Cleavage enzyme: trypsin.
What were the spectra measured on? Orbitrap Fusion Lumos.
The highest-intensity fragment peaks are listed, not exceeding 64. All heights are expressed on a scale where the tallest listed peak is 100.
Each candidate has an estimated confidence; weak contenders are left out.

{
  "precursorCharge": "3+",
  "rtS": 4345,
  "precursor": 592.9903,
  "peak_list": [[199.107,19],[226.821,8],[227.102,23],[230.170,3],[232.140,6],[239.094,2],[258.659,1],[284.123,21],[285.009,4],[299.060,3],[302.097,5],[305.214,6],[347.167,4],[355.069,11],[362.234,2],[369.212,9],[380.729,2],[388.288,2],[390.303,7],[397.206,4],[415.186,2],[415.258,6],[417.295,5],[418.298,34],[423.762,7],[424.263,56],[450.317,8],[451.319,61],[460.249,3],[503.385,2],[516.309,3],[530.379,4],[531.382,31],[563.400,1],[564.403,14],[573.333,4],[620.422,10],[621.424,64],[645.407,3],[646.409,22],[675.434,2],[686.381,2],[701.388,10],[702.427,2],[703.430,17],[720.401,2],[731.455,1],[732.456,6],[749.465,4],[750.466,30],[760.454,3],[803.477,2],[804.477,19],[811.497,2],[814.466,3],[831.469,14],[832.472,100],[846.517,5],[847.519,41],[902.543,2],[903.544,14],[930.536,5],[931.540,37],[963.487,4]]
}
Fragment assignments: 232.140 = y2 +GR; 347.167 = y3 +N[Deamidated]; 460.249 = y4 +I; 720.401 = y6 +FI; 963.487 = y9 +GAD; 362.234 = b1 +[TMTpro]-G; 516.309 = b3 +PG; 573.333 = b4 +G; 701.388 = b5 +Q; 814.466 = b6 +I; 305.214 = intact tag
Best match: [TMTpro]-GPGGQIGADFIIN[Deamidated]GR
Certainty: 85%
Could also be: nothing close
Molecular formula: C72[13C]7H126N20[15N]2O24
Calculated mass: 1775.9491 Da
Bond coverage: 9 of 14
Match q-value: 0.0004
From protein: Penicillin-binding protein activator LpoB (Bd0220, Q6MR79)
Protein positions: 158-172
Taxon: Bdellovibrio bacteriovorus
Order taken from the database: P2-G3, G7-D9, F10-I11, G14-R15